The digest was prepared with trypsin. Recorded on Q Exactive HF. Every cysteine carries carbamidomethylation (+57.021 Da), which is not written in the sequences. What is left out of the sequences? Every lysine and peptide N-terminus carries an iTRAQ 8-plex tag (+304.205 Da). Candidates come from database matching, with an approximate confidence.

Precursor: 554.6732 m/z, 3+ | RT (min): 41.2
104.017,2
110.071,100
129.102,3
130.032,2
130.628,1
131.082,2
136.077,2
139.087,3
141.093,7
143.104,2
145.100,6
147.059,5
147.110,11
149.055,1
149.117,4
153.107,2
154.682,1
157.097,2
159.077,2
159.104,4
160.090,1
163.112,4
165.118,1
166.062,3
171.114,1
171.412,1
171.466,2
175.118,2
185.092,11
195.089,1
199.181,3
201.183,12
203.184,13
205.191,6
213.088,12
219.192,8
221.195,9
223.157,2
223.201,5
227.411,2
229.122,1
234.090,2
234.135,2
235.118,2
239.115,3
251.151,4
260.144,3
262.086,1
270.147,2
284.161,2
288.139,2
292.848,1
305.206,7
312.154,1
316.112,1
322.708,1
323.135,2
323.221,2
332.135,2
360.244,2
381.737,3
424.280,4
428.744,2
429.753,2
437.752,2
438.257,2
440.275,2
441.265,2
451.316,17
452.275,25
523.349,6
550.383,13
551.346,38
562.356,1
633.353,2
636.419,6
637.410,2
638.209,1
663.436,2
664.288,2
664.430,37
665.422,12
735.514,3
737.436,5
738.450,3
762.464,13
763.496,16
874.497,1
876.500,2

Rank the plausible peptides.
FVLVHPDVK, firm, 99%

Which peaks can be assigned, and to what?
imm(H) (110.07) | int(PD-CO) (185.09) | int(PD) (213.09) | int(HP) (235.12) | int(PDV) (312.15) | y(4)(2+) (381.74) | a(1) (424.28) | y(1) (451.32) | b(1) (452.28) | a(2) (523.35) | y(2) (550.38) | b(2) (551.35) | b(3) (664.43) | y(4) (762.46) | b(4) (763.50)

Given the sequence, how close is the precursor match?
Theory gives m/z 554.6781; the error is then -8.9 ppm.

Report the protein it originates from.
Crooked neck-like protein 1 (A0A8C2NZJ8), residues 208 to 216.

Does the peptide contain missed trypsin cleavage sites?
No site was missed.